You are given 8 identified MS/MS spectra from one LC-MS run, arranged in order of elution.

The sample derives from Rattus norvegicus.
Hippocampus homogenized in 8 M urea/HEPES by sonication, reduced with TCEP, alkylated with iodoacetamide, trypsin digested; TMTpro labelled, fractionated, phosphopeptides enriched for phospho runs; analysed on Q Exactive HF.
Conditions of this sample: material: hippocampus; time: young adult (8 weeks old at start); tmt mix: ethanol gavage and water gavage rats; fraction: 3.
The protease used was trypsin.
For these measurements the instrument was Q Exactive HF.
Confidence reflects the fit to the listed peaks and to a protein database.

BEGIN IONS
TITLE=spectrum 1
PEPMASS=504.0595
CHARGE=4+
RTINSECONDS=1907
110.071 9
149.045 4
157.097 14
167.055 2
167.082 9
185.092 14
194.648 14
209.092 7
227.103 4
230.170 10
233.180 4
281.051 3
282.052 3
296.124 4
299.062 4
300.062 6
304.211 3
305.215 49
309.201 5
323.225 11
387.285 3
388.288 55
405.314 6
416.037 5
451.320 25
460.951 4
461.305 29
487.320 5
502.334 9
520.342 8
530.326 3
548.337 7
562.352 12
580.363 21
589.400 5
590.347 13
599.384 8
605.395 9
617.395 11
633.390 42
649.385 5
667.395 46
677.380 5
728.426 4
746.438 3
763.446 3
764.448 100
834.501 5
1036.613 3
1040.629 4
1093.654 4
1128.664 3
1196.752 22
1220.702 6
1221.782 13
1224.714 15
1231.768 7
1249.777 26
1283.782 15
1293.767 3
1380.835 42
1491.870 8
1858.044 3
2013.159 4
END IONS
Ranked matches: {"AK(+304.21)EPSK(+304.21)PSEK(+304.21)": "very strong"}
Explained intensity: 67%; Protein match: Neurofilament heavy polypeptide (Nefh, P16884); Location: 979-988; Observed mass: 2012.209 Da
Annotation: 451.32 -> y_1, 580.36 -> y_2, 667.40 -> y_3, 764.45 -> y_4, 1196.75 -> y_5, 1283.78 -> y_6, 1380.84 -> y_7, 460.95 -> y_7+++, 633.39 -> b_3, 1249.78 -> b_6, 562.35 -> y_2-H2O, 649.39 -> y_3-H2O, 746.44 -> y_4-H2O, 1491.87 -> y_8-H2O, 487.32 -> b_2-NH3, 1231.77 -> b_6-H2O, 605.40 -> a_3, 1221.78 -> a_6, 157.10 -> PS-CO internal, 167.08 -> PS-H2O internal, 185.09 -> PS internal, 209.09 -> EP-H2O internal, 227.10 -> EP internal, 502.33 -> SK(+304.21)-H2O internal, 520.34 -> SK(+304.21) internal, 599.38 -> PSK(+304.21)-H2O internal, 617.40 -> PSK(+304.21) internal, 305.22 -> whole tag

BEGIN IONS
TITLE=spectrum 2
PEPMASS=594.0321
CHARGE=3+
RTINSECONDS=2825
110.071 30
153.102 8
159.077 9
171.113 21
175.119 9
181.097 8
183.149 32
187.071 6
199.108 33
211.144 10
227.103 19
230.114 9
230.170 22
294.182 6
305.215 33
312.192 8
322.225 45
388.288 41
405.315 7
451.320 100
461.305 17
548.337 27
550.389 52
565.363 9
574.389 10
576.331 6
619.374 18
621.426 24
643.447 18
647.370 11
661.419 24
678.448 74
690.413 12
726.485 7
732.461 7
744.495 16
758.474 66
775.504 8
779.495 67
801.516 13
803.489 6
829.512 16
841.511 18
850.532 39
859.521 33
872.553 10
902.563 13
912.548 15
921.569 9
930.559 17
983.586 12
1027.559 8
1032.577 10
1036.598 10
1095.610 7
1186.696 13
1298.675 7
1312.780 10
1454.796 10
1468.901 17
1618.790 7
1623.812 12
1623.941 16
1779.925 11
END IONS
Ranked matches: {"TPIK(+304.21)DAATGAVK(+304.21)": "very strong"}
Explained intensity: 70%; Protein match: Very long-chain specific acyl-CoA dehydrogenase, mitochondrial (Acadvl, P45953); Location: 265-276; Observed mass: 1779.074 Da
Annotation: 451.32 -> y_1, 550.39 -> y_2, 621.43 -> y_3, 678.45 -> y_4, 779.50 -> y_5, 850.53 -> y_6, 921.57 -> y_7, 1036.60 -> y_8, 1468.90 -> y_9, 199.11 -> b_2, 312.19 -> b_3, 744.50 -> b_4, 859.52 -> b_5, 930.56 -> b_6, 661.42 -> y_4-NH3, 181.10 -> b_2-H2O, 294.18 -> b_3-H2O, 726.49 -> b_4-H2O, 841.51 -> b_5-H2O, 912.55 -> b_6-H2O, 983.59 -> b_7-H2O, 171.11 -> a_2, 902.56 -> a_6, 159.08 -> TG internal, 183.15 -> PI-CO internal, 187.07 -> DA internal, 211.14 -> PI internal, 230.11 -> ATG internal, 548.34 -> K(+304.21)D internal, 619.37 -> K(+304.21)DA internal, 643.45 -> PIK(+304.21) internal, 690.41 -> K(+304.21)DAA internal, 732.46 -> IK(+304.21)DA internal, 758.47 -> PIK(+304.21)D internal, 829.51 -> PIK(+304.21)DA internal, 305.22 -> whole tag

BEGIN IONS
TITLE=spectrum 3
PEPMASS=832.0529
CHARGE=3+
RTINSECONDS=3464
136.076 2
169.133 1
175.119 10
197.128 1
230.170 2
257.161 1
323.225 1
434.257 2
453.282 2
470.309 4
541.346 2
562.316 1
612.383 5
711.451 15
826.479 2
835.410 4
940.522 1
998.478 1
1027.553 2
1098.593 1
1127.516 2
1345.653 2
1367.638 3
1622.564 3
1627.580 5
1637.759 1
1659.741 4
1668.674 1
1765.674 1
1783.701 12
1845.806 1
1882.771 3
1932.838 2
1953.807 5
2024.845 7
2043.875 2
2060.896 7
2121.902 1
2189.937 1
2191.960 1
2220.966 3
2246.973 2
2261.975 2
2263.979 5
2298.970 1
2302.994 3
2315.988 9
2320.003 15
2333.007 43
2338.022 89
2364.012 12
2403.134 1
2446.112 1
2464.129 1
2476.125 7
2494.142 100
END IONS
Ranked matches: {"(+304.21)-EQSGEYEC(+57.02)SASNDVAAPVVR with a sodium ion in place of a proton (+21.982 Da); the site is not settled": "strong"}
Protein match: Neurotrimin (Ntm, Q62718); Location: 194-213; Observed mass: 2493.137 Da
Annotation: 175.12 -> y_1, 470.31 -> y_4, 541.35 -> y_5, 612.38 -> y_6, 711.45 -> y_7, 826.48 -> y_8, 940.52 -> y_9, 1027.55 -> y_10, 1098.59 -> y_11, 1345.65 -> y_13, 1659.74 -> y_15, 1845.81 -> y_17, 1932.84 -> y_18, 2060.90 -> y_19, 434.26 -> b_1, 562.32 -> b_2, 835.41 -> b_5, 998.48 -> b_6, 1668.67 -> b_12, 1783.70 -> b_13, 1882.77 -> b_14, 1953.81 -> b_15, 2024.85 -> b_16, 2121.90 -> b_17, 2220.97 -> b_18, 257.16 -> y_2-NH3, 453.28 -> y_4-NH3, 2043.88 -> y_19-NH3, 2302.99 -> b_19-NH3, 2494.14 -> precursor, 136.08 -> imm(Y)

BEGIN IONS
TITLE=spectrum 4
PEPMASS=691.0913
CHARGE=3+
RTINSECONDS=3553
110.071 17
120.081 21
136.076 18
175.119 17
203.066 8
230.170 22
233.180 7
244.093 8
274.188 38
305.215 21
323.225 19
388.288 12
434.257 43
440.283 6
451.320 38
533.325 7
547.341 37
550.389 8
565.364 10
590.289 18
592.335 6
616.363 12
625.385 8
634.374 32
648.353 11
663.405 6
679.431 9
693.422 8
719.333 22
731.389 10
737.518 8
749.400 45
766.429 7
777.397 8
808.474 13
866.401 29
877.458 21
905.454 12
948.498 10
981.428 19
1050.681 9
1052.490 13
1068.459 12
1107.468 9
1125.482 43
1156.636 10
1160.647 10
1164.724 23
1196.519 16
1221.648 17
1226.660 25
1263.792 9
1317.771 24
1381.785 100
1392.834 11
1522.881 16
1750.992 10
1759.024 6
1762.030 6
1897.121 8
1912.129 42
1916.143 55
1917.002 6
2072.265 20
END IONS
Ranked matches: {"(+304.21)-K(+304.21)IAENVEEVK(+304.21)": "strong"}
Explained intensity: 13%; Protein match: Syntaxin-1A (Stx1a, P32851); Location: 46-55; Observed mass: 2070.252 Da; Termini: one end was not made by the enzyme
Annotation: 451.32 -> y_1, 550.39 -> y_2, 679.43 -> y_3, 808.47 -> y_4, 737.52 -> b_1, 1050.68 -> b_4, 1164.72 -> b_5, 1263.79 -> b_6, 1392.83 -> b_7, 305.22 -> whole tag

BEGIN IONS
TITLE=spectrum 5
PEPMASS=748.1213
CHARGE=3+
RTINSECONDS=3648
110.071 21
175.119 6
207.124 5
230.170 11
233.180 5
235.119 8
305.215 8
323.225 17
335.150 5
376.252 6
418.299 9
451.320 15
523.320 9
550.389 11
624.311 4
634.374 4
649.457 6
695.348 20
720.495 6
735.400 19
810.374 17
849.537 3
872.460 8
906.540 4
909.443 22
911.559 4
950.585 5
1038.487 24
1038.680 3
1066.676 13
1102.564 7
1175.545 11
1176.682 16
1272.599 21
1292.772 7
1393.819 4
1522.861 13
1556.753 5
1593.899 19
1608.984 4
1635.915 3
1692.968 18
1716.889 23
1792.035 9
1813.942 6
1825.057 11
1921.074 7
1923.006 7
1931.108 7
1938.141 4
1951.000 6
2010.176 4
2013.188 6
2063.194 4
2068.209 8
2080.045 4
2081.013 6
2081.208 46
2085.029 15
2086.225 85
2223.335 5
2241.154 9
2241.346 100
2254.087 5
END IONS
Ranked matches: {"(+304.21)-ISEK(+304.21)PETEAVVK(+304.21)": "very strong"}
Explained intensity: 23%; Protein match: Spectrin beta chain (Sptbn1, A6JQC5); Location: 1341-1352; Observed mass: 2241.342 Da; Termini: one end was not made by the enzyme
Annotation: 451.32 -> y_1, 550.39 -> y_2, 649.46 -> y_3, 720.50 -> y_4, 849.54 -> y_5, 950.59 -> y_6, 1176.68 -> y_8, 1608.98 -> y_9, 1825.06 -> y_11, 418.30 -> b_1, 634.37 -> b_3, 1066.68 -> b_4, 1292.77 -> b_6, 1393.82 -> b_7, 1522.86 -> b_8, 1593.90 -> b_9, 1692.97 -> b_10, 1792.04 -> b_11, 1038.68 -> a_4, 305.22 -> whole tag

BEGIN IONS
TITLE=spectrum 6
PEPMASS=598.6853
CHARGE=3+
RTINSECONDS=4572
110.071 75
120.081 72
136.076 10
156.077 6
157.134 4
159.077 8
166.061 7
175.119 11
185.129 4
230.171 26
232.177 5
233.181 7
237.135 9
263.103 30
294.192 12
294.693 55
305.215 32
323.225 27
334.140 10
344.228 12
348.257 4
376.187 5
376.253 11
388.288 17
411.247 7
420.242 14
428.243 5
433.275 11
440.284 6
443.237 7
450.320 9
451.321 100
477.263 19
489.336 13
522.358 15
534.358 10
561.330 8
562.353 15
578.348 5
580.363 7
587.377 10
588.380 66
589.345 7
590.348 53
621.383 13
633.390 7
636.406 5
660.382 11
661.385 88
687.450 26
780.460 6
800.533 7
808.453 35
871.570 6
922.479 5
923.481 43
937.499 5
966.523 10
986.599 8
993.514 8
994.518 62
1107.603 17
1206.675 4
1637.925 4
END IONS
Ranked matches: {"(+304.21)-DGLAFN(+0.98)AIVHK(+304.21)": "very strong"}
Explained intensity: 73%; Protein match: Spectrin beta chain, non-erythrocytic 2 (Sptbn2, Q9QWN8); Location: 207-217; Observed mass: 1793.034 Da
Annotation: 451.32 -> y_1, 588.38 -> y_2, 294.69 -> y_2++, 687.45 -> y_3, 344.23 -> y_3++, 800.53 -> y_4, 871.57 -> y_5, 986.60 -> y_6, 420.24 -> b_1, 477.26 -> b_2, 590.35 -> b_3, 661.39 -> b_4, 808.45 -> b_5, 923.48 -> b_6, 994.52 -> b_7, 1107.60 -> b_8, 1206.68 -> b_9, 562.35 -> a_3, 633.39 -> a_4, 780.46 -> a_5, 966.52 -> a_7, 157.13 -> LA-CO internal, 185.13 -> LA internal, 237.14 -> VH internal, 263.10 -> FN(+0.98) internal, 334.14 -> AFN(+0.98) internal, 110.07 -> imm(H), 120.08 -> imm(F), 305.22 -> whole tag

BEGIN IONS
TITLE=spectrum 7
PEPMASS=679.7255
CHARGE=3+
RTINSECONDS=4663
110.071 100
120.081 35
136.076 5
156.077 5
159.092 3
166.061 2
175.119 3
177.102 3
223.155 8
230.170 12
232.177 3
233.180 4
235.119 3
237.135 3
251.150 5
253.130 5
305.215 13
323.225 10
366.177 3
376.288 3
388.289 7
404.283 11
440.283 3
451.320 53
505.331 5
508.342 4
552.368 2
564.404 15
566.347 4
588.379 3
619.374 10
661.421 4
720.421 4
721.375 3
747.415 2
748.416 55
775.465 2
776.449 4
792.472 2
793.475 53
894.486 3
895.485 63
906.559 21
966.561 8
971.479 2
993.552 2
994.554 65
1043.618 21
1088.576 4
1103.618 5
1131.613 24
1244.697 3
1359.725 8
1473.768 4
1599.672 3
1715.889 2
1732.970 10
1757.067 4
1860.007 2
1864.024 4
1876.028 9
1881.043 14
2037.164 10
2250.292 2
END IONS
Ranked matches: {"(+304.21)-VTNEFVHIN(+0.98)NLK(+304.21)": "strong", "(+304.21)-VTNEFVHINN(+0.98)LK(+304.21)": "very weak"}
The site of the modification is ambiguous.
Explained intensity: 81%; Protein match: Serine/threonine-protein phosphatase 6 catalytic subunit (Ppp6c, Q64620); Location: 220-231; Observed mass: 2036.155 Da
Annotation for the first candidate: 451.32 -> y_1, 564.40 -> y_2, 793.48 -> y_4, 906.56 -> y_5, 1043.62 -> y_6, 404.28 -> b_1, 505.33 -> b_2, 619.37 -> b_3, 748.42 -> b_4, 895.49 -> b_5, 994.55 -> b_6, 1131.61 -> b_7, 1244.70 -> b_8, 1359.73 -> b_9, 1473.77 -> b_10, 661.42 -> y_3-NH3, 775.47 -> y_4-H2O, 776.45 -> y_4-NH3, 376.29 -> a_1, 720.42 -> a_4, 966.56 -> a_6, 1103.62 -> a_7, 2037.16 -> precursor, 223.16 -> HI-CO internal, 237.14 -> VH internal, 251.15 -> HI internal, 366.18 -> HIN(+0.98) internal, 110.07 -> imm(H), 120.08 -> imm(F), 305.22 -> whole tag

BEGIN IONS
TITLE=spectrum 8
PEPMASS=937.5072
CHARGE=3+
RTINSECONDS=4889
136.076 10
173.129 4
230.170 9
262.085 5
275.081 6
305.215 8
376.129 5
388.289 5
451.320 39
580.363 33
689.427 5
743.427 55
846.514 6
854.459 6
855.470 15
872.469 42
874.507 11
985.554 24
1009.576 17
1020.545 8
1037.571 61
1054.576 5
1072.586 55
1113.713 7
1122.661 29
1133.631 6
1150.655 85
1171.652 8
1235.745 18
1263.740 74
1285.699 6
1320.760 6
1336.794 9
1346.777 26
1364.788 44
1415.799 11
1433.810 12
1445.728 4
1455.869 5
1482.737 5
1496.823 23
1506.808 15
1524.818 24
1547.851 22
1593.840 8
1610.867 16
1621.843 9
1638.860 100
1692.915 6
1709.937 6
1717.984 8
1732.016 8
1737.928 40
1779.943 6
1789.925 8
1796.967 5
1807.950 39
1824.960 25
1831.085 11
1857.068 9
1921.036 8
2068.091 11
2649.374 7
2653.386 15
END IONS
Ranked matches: {"(+304.21)-RVENAYILTC(+57.02)NVSLEYEK(+304.21) isolated at M+1": "very strong"}
Explained intensity: 84%; Protein match: T-complex protein 1 subunit zeta (Cct6a, F7ELS2); Location: 224-241; Observed mass: 2809.500 Da (M+1 peak)
Annotation: 451.32 -> y_1, 580.36 -> y_2, 743.43 -> y_3, 872.47 -> y_4, 985.55 -> y_5, 1072.59 -> y_6, 1171.65 -> y_7, 1285.70 -> y_8, 1445.73 -> y_9, 689.43 -> b_3, 874.51 -> b_5, 1037.57 -> b_6, 1150.66 -> b_7, 1263.74 -> b_8, 1364.79 -> b_9, 1524.82 -> b_10, 1638.86 -> b_11, 1737.93 -> b_12, 1824.96 -> b_13, 854.46 -> y_4-H2O, 1054.58 -> y_6-H2O, 1020.55 -> b_6-NH3, 1133.63 -> b_7-NH3, 1346.78 -> b_9-H2O, 1506.81 -> b_10-H2O, 1621.84 -> b_11-NH3, 1807.95 -> b_13-NH3, 846.51 -> a_5, 1009.58 -> a_6, 1122.66 -> a_7, 1235.75 -> a_8, 1336.79 -> a_9, 1496.82 -> a_10, 1610.87 -> a_11, 1709.94 -> a_12, 1796.97 -> a_13, 262.09 -> TC(+57.02) internal, 275.08 -> C(+57.02)N internal, 376.13 -> TC(+57.02)N internal, 136.08 -> imm(Y), 305.22 -> whole tag, 855.47 -> y_4-H2O iso1